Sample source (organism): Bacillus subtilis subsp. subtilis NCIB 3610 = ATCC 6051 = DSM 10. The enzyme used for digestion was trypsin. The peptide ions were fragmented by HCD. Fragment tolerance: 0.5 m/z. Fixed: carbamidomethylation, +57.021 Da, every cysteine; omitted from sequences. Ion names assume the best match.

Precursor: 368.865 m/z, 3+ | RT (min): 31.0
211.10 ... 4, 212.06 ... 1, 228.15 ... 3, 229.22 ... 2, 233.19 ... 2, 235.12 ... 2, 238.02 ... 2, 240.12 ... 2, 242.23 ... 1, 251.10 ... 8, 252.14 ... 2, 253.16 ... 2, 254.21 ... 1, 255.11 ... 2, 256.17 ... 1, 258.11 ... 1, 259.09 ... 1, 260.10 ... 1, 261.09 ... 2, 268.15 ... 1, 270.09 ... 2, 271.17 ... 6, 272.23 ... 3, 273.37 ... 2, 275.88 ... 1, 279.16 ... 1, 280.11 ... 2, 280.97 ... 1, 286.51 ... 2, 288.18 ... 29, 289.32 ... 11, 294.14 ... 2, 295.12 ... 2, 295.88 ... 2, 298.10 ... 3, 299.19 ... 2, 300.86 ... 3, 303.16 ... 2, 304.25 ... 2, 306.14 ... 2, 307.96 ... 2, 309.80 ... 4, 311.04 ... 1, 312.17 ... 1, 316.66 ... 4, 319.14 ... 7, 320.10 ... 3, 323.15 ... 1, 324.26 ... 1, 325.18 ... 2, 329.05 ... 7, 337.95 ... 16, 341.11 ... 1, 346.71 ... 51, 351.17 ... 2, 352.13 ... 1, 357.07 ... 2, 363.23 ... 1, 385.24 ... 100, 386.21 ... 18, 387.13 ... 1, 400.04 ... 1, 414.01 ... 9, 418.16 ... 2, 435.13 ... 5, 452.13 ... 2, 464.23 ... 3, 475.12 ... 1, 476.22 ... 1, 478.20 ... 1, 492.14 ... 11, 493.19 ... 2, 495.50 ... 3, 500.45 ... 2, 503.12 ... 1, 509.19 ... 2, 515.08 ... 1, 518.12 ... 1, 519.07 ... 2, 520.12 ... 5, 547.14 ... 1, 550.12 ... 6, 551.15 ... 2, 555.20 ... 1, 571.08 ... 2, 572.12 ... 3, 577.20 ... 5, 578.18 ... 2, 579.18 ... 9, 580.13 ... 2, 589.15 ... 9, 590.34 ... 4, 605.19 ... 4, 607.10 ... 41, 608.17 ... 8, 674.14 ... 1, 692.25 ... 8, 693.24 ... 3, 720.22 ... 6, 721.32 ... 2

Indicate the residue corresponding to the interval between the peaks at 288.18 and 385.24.
The separation is 97.06, consistent with proline (P) at residue mass 97.05.

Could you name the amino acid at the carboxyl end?
R, that is, arginine.

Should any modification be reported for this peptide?
No, there is none to report.

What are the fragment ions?
- 288.18: y(2) +LR
- 385.24: y(3) +P
- 414.01: y(7)²⁺
- 435.13: b(3) +DYR
- 550.12: b(4) +D
- 607.10: b(5) +G
- 720.22: b(6) +L
- 589.15: b(5)-H2O
- 251.10: a(2)
- 579.18: a(5)
- 692.25: a(6)
- 386.21: y(3) isotope
- 551.15: b(4) isotope
- 590.34: b(5)-H2O isotope
- 608.17: b(5) isotope
- 721.32: b(6) isotope

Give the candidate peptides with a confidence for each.
1. DYRDGLPLR [0.95]

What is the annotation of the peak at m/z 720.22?
m/z 720.22: b(6), the first 6 residues (DYRDGL), charge 1+.

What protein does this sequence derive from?
Prephenate dehydrogenase (tyrA, P20692), residues 282 to 290.

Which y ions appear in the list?
y2, y3 and y7.

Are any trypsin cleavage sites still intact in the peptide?
Uncut after R3; total 1.